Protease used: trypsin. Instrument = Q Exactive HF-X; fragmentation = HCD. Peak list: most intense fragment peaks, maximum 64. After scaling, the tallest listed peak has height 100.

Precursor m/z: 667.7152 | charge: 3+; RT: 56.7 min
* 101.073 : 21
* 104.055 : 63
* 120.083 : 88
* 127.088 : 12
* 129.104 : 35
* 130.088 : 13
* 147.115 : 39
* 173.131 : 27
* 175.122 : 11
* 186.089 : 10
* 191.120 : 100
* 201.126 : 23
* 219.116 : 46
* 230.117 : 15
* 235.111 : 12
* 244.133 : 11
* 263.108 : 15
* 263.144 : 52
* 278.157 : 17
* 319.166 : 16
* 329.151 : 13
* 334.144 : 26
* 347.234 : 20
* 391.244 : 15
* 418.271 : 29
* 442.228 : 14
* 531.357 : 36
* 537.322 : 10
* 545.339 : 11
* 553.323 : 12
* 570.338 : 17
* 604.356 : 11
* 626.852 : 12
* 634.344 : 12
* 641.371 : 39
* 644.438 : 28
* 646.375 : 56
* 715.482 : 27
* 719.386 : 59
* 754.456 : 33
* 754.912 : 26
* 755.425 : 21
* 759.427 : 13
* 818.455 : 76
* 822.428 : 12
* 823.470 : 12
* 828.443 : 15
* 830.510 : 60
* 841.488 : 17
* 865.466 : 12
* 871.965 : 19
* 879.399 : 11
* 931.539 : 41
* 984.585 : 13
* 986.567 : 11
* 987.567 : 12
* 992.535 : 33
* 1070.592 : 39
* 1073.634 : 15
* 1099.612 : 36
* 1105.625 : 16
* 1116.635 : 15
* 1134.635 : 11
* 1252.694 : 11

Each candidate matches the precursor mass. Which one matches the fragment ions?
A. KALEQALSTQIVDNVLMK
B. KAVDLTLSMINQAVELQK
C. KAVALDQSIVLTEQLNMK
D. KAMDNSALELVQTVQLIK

Candidate A. In terms of matched b and y ions, the counts are 11 for A, 1 for B, 2 for C and 1 for D.

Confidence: almost certain
Matched peaks: {"immonium Q": 101.073, "immonium M": 104.055, "y1-H2O": 129.104, "y1-NH3": 130.088, "y1": 147.115, "y2": 278.157, "int. EQA": 329.151, "y3": 391.244, "b5": 570.338, "y5": 604.356, "b6": 641.371, "y6": 719.386, "b7": 754.456, "y7": 818.455, "b8-H2O": 823.470, "b8": 841.488, "y8": 931.539, "b10": 1070.592}